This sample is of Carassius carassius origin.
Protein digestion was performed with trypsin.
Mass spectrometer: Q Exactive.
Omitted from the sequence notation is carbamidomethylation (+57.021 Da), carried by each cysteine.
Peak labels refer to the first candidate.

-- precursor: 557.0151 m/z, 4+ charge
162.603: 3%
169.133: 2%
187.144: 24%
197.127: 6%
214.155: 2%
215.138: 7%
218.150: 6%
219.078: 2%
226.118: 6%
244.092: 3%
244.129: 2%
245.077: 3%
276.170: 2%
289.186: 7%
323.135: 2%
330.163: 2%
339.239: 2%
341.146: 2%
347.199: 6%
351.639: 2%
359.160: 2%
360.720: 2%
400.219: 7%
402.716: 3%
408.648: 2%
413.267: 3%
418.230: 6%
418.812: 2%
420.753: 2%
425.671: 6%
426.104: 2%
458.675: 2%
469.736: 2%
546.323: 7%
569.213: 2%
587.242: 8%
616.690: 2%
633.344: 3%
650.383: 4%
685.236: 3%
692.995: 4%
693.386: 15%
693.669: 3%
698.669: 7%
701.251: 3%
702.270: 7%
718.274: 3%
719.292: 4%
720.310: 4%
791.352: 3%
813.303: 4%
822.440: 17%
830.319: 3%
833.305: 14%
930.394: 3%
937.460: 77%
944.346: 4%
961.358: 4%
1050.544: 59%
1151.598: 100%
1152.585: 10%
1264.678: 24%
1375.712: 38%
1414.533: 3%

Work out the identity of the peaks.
{"187.144": "IT-CO internal", "197.127": "IT-H2O internal", "215.138": "IT internal", "218.150": "y2", "219.078": "a2", "244.092": "DQ internal", "244.129": "DK internal", "245.077": "DE internal", "276.170": "FK internal", "289.186": "y3", "330.163": "TLD internal", "347.199": "y6++", "400.219": "y4-H2O", "402.716": "y7-H2O++", "408.648": "b7-NH3++", "418.230": "y4", "546.323": "y5", "693.386": "y6", "698.669": "y18+++", "701.251": "b6-NH3", "718.274": "b6", "822.440": "y7", "833.305": "b7", "937.460": "y8", "944.346": "b8-NH3", "961.358": "b8", "1050.544": "y9", "1151.598": "y10", "1264.678": "y11", "1375.712": "y12-NH3"}

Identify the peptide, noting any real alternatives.
- MDKNNDDQITLDEFKEAAK (99%)

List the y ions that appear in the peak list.
y2, y3, y4, y5, y6, y7, y8, y9, y10, y11 and y18.